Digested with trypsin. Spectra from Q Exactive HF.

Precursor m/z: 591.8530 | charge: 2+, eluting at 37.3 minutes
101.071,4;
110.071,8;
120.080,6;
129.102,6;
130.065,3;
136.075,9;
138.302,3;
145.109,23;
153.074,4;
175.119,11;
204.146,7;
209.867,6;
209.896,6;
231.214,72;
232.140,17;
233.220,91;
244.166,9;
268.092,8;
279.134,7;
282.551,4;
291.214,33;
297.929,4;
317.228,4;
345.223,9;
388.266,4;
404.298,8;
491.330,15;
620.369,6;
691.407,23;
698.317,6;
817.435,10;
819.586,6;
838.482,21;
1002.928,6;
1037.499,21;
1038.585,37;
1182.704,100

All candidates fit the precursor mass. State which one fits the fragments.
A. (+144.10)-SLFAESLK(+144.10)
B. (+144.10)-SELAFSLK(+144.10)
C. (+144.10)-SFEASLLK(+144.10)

Best fit: A

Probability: 0.99
Explained peaks:
y(1): 291.214
y(2): 404.298
y(3): 491.330
y(4): 620.369
y(5): 691.407
y(6): 838.482
b(1): 232.140
b(2): 345.223
a(1): 204.146
a(2): 317.228
imm. F: 120.080
tag ion: 145.109